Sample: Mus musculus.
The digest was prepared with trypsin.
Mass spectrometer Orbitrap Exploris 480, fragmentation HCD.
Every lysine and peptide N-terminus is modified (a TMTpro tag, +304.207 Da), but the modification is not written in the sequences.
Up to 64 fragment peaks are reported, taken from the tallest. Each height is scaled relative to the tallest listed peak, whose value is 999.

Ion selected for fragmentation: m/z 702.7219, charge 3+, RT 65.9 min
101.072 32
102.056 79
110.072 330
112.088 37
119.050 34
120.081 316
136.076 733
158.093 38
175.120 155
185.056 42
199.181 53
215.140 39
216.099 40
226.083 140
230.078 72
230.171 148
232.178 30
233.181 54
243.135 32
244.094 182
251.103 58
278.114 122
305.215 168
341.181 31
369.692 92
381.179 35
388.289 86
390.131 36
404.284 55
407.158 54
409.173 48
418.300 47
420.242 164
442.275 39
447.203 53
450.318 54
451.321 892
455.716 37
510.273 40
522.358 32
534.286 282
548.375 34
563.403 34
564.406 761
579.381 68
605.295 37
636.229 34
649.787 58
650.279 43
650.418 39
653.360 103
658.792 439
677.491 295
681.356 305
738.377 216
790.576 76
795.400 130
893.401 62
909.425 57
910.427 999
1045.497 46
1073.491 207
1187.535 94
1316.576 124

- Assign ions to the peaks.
  - 451.321: y1 +K
- 564.406: y2 +L
- 677.491: y3 +L
- 790.576: y4 +L
- 420.242: b1 +D
- 534.286: b2 +N
- 681.356: b3 +F
- 738.377: b4 +G
- 795.400: b5 +G
- 910.427: b6 +D
- 1073.491: b7 +Y
- 1187.535: b8 +N
- 1316.576: b9 +E
- 893.401: b6-NH3
- 653.360: a3
- 1045.497: a7
- 215.140: int. EL-CO
- 216.099: int. NE-CO
- 226.083: int. NE-H2O
- 230.078: int. GGD
- 243.135: int. EL
- 244.094: int. NE
- 278.114: int. YN
- 407.158: int. YNE
- 102.056: immonium E
- 120.081: immonium F
- 136.076: immonium Y
- 305.215: tag ion

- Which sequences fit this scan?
  DNFGGDYNELLLK - secure, 99%

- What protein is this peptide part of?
  Tryptophan 2,3-dioxygenase (Tdo2, P48776), residues 182 to 194.

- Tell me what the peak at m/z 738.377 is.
  That's b4 at m/z 738.377, in other words the first 4 residues (DNFG), charge 1+.

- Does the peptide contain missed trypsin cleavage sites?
  No, none.